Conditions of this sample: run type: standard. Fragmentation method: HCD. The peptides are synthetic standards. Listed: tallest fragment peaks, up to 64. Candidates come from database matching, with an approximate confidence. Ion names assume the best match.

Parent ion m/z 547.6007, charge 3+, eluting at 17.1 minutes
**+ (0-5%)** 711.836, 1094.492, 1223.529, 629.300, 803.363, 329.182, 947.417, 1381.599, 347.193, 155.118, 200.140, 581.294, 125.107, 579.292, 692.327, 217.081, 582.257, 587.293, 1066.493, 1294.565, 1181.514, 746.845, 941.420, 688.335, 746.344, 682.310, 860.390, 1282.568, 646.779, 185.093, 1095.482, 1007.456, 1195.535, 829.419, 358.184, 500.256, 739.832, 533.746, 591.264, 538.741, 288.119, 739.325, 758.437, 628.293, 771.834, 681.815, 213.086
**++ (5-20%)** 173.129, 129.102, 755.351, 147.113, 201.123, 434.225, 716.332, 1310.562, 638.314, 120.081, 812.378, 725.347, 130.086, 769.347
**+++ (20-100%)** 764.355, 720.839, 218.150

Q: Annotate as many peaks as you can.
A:
147.113: y1
218.150: y2
347.193: y3
434.225: y4
581.294: y5
638.314: y6
725.347: y7
812.378: y8
941.420: y9
692.327: y13^2+
720.839: y14^2+
764.355: y15^2+
201.123: b2
829.419: b8
129.102: y1-18
130.086: y1-17
200.140: y2-18
329.182: y3-18
711.836: y14-18^2+
755.351: y15-18^2+
739.325: b15-17^2+
173.129: a2
217.081: int. ES
288.119: int. SEA
358.184: int. SGGR
120.081: immonium F
739.832: b15-17^2+ isotope

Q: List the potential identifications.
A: LSGGRTQESSGFSEAK
Probability: 0.99